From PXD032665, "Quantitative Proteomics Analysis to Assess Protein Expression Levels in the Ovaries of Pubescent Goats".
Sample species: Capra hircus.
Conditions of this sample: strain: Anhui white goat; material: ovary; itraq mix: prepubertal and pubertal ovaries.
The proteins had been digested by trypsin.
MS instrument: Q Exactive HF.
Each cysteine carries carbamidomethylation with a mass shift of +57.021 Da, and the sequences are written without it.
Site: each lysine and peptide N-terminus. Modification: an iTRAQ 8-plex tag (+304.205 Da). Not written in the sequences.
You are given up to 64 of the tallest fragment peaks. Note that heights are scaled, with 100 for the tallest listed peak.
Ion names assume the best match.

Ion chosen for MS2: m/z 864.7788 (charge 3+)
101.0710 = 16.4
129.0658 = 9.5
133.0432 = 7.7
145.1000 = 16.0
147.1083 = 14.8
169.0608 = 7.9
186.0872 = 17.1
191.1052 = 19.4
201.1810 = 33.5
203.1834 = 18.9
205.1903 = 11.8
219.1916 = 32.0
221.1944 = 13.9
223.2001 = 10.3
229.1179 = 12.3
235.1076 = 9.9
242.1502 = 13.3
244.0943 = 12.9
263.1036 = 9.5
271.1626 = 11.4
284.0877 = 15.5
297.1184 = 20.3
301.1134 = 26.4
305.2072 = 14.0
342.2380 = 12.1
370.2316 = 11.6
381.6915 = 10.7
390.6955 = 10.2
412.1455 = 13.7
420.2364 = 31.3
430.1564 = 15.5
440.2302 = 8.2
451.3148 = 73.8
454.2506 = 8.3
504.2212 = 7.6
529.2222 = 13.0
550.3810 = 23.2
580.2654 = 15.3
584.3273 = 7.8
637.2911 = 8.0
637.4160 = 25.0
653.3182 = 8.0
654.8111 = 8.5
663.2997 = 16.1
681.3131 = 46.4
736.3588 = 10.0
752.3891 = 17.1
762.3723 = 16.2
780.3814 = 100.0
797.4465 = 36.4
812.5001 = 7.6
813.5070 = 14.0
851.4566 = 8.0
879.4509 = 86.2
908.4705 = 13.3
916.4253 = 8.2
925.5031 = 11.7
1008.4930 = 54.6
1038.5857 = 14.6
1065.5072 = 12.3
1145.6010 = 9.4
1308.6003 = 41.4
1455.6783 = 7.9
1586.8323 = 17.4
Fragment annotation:
101.0710: immonium Q
133.0432: immonium C(cam)
186.0872: internal GQ
229.1179: internal VE
235.1076: internal DF-CO
242.1502: internal LQ
263.1036: internal DF
301.1134: internal GQD
420.2364: b1
430.1564: internal EGQD
451.3148: y1
454.2506: y5-H2O++
550.3810: y2
580.2654: b2
637.4160: y3
653.3182: a3
663.2997: b3-H2O
681.3131: b3
752.3891: a4
762.3723: b4-H2O
780.3814: b4
797.4465: y4
851.4566: a5
879.4509: b5
908.4705: y5-NH3
925.5031: y5
1008.4930: b6
1038.5857: y6
1065.5072: b7
1308.6003: b9
1455.6783: b10
Likeliest peptide: DCTVVEGQDFVLQCSVK
Estimated confidence: very strong
Modifications: only the fixed ones; Calculated monoisotopic mass: 2591.3185 Da; Intensity explained: 64%; Cleavages seen: 15 of 16; Protein: Myosin light chain kinase, smooth muscle (MYLK, A0A452ET89); Organism: Capra hircus; Stretches of unproven order: Q8-D9